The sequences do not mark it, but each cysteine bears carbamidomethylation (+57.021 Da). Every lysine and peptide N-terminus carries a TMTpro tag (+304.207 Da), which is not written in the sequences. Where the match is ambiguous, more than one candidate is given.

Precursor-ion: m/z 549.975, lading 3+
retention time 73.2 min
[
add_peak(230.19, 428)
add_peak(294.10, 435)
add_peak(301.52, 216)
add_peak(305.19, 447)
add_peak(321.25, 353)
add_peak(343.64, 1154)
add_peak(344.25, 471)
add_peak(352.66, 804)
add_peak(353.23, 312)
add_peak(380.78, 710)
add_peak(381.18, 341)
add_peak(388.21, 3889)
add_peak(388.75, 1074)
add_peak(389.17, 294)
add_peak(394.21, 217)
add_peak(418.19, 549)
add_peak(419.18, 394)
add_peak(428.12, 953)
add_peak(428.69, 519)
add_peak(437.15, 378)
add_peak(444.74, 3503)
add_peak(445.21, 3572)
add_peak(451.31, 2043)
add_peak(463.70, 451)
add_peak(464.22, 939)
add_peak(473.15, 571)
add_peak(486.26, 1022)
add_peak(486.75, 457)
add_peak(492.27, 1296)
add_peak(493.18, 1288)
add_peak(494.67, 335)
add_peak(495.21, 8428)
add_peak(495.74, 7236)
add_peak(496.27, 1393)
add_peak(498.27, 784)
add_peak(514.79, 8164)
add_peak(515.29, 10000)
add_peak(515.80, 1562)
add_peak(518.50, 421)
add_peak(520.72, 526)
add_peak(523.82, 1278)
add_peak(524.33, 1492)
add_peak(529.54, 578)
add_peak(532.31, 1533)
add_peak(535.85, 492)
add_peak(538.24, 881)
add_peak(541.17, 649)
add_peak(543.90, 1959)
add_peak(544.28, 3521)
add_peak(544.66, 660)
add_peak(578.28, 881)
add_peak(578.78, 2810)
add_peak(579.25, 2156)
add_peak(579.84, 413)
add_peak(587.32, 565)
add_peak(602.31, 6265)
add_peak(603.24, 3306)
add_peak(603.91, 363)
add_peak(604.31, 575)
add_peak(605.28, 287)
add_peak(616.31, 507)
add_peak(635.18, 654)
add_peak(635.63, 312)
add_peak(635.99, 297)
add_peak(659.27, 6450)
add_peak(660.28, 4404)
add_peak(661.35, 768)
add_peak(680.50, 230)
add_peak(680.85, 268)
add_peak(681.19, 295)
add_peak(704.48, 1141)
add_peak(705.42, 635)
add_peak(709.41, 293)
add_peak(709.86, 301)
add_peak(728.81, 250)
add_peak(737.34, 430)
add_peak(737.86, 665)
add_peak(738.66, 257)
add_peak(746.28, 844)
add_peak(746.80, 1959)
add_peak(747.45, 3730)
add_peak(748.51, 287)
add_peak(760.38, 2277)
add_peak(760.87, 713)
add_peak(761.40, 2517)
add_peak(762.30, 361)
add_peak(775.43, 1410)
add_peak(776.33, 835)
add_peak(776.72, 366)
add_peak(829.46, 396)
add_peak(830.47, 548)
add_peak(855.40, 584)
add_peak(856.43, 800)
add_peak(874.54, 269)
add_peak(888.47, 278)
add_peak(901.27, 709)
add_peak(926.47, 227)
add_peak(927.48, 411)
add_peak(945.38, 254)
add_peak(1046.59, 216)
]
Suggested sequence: NVSVALTGPSGWR
ID confidence: 0.98
Competing matches: none
Monoisotopic mass: 1646.9065 Da; Matched intensity: 37%; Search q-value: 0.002; From protein: Alpha-galactosidase (KY5_0888, A0A291Q335); Species: Streptomyces formicae; Observed mass: 1646.903 Da
Marked peaks:
* 418.19 = y3
* 445.21 = b6++
* 486.26 = b7-H2O++
* 495.21 = b7++
* 514.79 = b8-H2O++
* 523.82 = b8++
* 544.28 = p-H2O+++
* 602.31 = y5
* 603.24 = y5 M+1
* 659.27 = y6
* 704.48 = b4
* 705.42 = b4 M+1
* 760.38 = y7
* 775.43 = b5
* 776.33 = b5 M+1
* 856.43 = y8-NH3
* 888.47 = b6
* 1046.59 = b8

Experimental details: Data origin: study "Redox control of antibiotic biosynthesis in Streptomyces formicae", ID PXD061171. Species of origin: Streptomyces formicae. The sample: material: whole-cell biomass; medium: SFM agar; time: 5 days growth. The peptides result from digestion with trypsin. Spectra from Orbitrap Eclipse, fragmentation method CID. Expect fragment mass errors of up to 0.5 m/z.